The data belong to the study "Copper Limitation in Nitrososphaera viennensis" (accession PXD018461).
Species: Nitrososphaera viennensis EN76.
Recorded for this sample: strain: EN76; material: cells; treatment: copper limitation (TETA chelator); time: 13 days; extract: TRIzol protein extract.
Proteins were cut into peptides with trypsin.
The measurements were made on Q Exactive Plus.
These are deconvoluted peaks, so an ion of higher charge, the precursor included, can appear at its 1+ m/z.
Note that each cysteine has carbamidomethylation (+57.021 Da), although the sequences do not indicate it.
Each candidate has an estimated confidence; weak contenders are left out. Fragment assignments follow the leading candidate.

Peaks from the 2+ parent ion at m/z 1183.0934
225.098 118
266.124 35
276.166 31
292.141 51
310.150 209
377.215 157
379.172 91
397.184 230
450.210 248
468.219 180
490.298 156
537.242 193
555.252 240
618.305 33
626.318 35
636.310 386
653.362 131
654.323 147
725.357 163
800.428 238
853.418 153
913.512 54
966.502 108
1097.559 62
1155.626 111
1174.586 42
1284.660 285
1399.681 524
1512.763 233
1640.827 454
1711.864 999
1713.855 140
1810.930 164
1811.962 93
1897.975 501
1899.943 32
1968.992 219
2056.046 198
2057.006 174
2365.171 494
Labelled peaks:
225.098 internal HS
276.166 y2
292.141 b3-H2O
310.150 b3
377.215 y3
379.172 b4-H2O
397.184 b4
450.210 b5-H2O
468.219 b5
490.298 y4
537.242 b6-H2O
555.252 b6
636.310 b7-H2O
653.362 y5
654.323 b7
725.357 b8
800.428 y6
853.418 b9
913.512 y7
966.502 b10
1155.626 y9
1174.586 prec-NH3++
1284.660 y10
1399.681 y11
1512.763 y12
1640.827 y13
1711.864 y14
1810.930 y15
1897.975 y16
1968.992 y17
2056.046 y18
2365.171 prec
Interpretation: ATHSASVAQIDENQIFYLTTR
Posterior probability: 99%
Not ruled out: none found
Modifications: none | Chemical formula: C103H161N29O35 | Explained intensity: 93% | Backbone bonds with an ion: 16 of 20 | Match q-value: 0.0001 | Protein: Putative FeS cluster assembly protein sufD (sufD, A0A060HQN8) | Position in protein: 376-396 | Order taken from the database: A1-H3, N13-Q14, T20-R21